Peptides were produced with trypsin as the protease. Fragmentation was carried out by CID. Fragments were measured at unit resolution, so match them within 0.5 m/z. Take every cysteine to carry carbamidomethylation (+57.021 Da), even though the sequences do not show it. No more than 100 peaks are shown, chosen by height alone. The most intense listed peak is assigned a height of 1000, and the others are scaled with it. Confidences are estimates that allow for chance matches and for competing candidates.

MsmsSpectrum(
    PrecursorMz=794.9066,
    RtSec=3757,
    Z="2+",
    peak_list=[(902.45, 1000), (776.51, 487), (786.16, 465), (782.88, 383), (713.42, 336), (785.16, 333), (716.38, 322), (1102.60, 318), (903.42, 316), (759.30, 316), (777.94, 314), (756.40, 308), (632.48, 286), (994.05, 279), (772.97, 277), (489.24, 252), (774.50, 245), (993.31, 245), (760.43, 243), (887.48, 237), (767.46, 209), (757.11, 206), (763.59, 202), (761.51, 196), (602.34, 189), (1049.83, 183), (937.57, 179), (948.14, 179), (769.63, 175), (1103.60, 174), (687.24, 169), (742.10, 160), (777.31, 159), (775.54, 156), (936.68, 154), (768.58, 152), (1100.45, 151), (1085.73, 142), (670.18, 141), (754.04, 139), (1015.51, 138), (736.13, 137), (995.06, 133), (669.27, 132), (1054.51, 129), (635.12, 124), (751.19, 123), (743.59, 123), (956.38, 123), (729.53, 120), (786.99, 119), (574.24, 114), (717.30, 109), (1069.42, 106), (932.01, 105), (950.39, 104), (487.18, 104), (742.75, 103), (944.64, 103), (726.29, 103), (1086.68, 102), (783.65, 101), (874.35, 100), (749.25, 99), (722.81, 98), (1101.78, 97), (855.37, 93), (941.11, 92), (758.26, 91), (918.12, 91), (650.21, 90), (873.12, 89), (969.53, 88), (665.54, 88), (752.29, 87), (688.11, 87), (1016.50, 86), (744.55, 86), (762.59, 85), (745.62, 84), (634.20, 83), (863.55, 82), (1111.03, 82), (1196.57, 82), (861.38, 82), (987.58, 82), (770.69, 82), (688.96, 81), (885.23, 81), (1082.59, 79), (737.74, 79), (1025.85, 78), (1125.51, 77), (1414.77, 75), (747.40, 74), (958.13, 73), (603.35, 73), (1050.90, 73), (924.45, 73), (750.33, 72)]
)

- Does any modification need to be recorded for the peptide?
  No reportable modification.

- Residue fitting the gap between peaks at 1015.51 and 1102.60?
  The difference is 87.09, which corresponds to serine (S), residue mass 87.03.

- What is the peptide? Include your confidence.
  VGDSQSIWNINSLR
Certainty: high, 99%

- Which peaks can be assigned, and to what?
  y4 489.24 | y5 602.34 | y6 716.38 | y7 902.45 | y8 1015.51 | y9 1102.60 | b5 487.18 | b6 574.24 | b7 687.24 | b10 1100.45 | b7-H2O 669.27 | b8-H2O 855.37 | b10-H2O 1082.59 | b11-H2O 1196.57 | precursor-H2O^2 786.16 | y5 isotope 603.35 | b7 isotope 688.11 | y6 isotope 717.30 | y7 isotope 903.42 | y8 isotope 1016.50 | y9 isotope 1103.60

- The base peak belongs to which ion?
  m/z 902.45 corresponds to y7, i.e. the last 7 residues (WNINSLR), charge 1+.

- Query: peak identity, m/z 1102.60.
  The identity of the m/z 1102.60 peak is y9: the last 9 residues (SIWNINSLR), charge 1+.

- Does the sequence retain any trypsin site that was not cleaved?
  Count: 0.

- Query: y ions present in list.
  y4, y5, y6, y7, y8 and y9.